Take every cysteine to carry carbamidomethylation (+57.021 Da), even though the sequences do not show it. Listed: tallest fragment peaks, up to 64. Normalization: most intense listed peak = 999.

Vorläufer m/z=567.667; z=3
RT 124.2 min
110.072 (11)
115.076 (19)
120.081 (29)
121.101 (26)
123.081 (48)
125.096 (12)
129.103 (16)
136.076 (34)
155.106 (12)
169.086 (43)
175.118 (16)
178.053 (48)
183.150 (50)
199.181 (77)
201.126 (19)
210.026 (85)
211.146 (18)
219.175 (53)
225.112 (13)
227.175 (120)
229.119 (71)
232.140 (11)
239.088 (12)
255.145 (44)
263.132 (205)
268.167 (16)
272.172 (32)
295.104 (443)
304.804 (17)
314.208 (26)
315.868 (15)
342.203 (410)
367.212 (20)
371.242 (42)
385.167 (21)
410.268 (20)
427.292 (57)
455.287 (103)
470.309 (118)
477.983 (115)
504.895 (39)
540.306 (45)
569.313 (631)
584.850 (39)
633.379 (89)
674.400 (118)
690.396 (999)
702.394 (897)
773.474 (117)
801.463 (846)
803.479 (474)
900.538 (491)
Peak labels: y1 (175.12), y2 (272.17), y3 (371.24), y4 (470.31), y5 (633.38), y6 (690.40), y7 (803.48), y8 (900.54), b6 (702.39), b7 (801.46), y2-NH3 (255.15), a2 (129.10), a6 (674.40), internal-PL-CO (183.15), internal-EV-CO (201.13), internal-PL (211.15), internal-EV (229.12), internal-PLG (268.17), immonium F (120.08), immonium Y (136.08)
Sequences that fit:
  VGRIFEVPLGYVVPR (very high)
Modified residues: none
Formula: C81H129N21O19
Calculated mass: 1699.9774 Da
Matched intensity: 60%
Protein match: Cytochrome c oxidase subunit (COX90, Q8LK22)
Protein positions: 19-33
Protein's organism: Chlamydomonas reinhardtii
Stretches of unproven order: V1-E6

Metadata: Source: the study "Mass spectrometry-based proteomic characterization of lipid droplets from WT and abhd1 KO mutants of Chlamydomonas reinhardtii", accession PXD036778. Sample source (organism): Chlamydomonas reinhardtii. Sample details: material: isolated lipid droplets; treatment: nitrogen starvation; genotype: wild type. Protein digestion was performed with trypsin. Spectrometer: Q Exactive HF.